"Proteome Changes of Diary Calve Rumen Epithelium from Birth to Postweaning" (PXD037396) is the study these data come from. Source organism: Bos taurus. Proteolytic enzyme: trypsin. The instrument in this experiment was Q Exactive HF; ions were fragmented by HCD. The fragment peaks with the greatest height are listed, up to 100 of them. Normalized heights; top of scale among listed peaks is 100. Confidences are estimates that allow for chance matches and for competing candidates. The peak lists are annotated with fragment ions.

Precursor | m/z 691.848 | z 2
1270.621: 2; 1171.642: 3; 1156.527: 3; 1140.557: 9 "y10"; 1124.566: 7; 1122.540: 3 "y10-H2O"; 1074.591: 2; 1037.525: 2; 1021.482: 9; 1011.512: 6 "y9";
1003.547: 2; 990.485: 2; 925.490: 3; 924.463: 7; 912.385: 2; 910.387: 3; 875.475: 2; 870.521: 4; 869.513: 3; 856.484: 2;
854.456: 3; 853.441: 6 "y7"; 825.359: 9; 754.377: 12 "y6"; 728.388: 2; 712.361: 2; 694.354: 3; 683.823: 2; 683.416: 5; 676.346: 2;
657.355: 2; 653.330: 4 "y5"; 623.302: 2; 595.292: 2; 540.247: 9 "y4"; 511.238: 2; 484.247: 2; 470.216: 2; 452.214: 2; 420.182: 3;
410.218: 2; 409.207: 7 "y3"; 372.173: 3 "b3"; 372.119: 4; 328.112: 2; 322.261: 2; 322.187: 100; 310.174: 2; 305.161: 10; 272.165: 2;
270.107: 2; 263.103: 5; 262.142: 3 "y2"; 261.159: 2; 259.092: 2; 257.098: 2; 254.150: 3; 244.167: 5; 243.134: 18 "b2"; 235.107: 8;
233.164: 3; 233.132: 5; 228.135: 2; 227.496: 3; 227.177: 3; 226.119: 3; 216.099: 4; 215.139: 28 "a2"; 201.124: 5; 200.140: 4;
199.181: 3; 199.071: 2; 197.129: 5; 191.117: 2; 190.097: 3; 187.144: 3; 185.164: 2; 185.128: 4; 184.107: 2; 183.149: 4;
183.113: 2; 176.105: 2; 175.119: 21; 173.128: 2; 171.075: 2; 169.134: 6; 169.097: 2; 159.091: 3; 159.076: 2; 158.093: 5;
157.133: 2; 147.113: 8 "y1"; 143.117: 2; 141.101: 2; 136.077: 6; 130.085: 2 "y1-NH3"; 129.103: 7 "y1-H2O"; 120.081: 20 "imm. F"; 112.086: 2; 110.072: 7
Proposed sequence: LEESAVTIMFDK 99%
Mods: none
Molecular formula: C61H99N13O21S
Theoretical neutral mass: 1381.6799 Da
Explained intensity: 27%
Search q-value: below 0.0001
Neutral mass: 1381.681 Da
Residues whose order the peaks leave open: L1-E2, S4-A5